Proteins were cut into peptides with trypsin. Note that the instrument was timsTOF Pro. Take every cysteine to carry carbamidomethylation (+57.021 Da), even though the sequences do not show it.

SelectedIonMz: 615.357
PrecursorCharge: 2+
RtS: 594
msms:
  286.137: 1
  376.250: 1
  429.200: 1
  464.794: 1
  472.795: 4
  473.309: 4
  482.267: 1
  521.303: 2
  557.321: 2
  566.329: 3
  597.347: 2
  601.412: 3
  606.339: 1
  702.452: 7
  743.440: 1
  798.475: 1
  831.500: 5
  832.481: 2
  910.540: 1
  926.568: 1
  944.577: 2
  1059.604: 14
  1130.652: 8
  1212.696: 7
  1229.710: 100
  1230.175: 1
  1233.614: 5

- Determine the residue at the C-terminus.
  Residue: lysine (K).

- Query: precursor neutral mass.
  The expression (m/z − 1.00728) × 2 evaluates to 1228.699 Da.

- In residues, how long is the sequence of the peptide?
  11 residues long.

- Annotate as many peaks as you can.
  376.250: y(3) +TKK
473.309: y(4) +P
601.412: y(5) +K
702.452: y(6) +T
831.500: y(7) +E
944.577: y(8) +L
472.795: y(8)²⁺
1059.604: y(9) +D
1130.652: y(10) +A
286.137: b(3) +VAD
926.568: y(8)-H2O
521.303: y(9)-H2O²⁺
557.321: y(10)-NH3²⁺
1229.710: precursor
429.200: internal ADLE

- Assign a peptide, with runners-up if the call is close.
  VADLETKPTKK
Match confidence: 99%

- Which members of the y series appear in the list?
  y3, y4, y5, y6, y7, y8, y9 and y10.